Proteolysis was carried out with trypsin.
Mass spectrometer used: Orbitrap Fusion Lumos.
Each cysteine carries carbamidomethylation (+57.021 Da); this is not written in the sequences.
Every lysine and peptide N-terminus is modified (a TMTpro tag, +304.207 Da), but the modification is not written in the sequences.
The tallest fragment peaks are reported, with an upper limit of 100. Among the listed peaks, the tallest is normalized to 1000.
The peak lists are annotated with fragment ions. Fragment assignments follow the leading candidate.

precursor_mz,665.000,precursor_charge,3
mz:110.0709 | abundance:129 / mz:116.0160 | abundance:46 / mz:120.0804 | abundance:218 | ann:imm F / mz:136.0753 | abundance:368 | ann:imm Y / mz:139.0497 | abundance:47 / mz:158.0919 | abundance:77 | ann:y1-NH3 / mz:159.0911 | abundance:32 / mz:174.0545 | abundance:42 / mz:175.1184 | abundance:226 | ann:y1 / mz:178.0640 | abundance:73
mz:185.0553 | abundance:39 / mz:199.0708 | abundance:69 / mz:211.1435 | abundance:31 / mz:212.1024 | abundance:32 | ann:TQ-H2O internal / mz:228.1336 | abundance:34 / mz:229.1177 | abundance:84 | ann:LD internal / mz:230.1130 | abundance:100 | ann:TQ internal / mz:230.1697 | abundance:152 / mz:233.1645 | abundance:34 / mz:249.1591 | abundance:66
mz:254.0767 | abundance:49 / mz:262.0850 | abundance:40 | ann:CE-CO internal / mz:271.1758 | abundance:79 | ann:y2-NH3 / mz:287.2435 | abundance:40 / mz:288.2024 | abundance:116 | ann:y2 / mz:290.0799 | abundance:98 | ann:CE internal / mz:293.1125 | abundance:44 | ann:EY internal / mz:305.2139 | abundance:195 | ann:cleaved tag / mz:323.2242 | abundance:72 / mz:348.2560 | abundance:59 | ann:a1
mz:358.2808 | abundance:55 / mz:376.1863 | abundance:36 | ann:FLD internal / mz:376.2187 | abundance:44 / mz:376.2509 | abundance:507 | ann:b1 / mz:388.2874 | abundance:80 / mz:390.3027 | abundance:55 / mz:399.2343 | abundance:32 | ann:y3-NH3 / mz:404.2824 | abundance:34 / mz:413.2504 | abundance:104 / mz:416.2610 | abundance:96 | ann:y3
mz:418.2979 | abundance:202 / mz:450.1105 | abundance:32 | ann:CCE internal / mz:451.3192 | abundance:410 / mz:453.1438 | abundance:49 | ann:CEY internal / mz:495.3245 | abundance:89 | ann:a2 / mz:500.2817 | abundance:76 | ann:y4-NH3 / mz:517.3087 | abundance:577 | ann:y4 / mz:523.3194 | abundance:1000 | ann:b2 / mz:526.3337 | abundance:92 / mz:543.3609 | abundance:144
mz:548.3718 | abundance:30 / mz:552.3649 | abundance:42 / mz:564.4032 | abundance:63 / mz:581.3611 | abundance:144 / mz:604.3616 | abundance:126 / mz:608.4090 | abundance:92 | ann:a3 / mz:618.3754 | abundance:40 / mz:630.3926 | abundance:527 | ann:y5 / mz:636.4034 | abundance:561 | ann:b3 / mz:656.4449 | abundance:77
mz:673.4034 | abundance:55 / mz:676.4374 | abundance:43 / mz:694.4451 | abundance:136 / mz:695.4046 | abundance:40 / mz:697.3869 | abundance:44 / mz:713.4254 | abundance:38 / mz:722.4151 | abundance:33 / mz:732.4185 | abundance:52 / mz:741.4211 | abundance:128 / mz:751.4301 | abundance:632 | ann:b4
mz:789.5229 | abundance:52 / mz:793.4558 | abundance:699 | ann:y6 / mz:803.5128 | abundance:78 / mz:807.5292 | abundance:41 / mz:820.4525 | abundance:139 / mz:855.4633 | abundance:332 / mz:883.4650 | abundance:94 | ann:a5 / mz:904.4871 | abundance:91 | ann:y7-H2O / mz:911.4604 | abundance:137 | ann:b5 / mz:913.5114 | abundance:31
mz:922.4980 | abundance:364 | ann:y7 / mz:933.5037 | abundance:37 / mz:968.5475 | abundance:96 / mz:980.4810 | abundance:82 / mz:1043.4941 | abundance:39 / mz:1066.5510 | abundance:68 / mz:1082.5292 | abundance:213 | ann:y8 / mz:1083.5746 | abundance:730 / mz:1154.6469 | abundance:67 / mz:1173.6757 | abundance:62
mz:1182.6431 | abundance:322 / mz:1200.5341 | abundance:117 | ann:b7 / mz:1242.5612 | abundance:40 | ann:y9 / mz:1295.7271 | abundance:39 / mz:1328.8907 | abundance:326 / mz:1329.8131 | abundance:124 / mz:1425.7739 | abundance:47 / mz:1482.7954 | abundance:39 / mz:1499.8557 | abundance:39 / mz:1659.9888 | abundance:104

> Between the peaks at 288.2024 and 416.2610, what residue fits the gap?
The peaks are 128.0586 apart, matching glutamine (Q) with residue mass 128.0586.

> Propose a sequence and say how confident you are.
- AFLDCCEYITQLR (confidence 0.99)

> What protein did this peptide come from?
Complement C3 (C3, Q2UVX4, Bos taurus), residues 721 to 733.

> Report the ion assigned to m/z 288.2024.
Identity of m/z 288.2024: y2 - the last 2 residues (LR), charge 1+.

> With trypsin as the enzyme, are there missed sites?
Zero.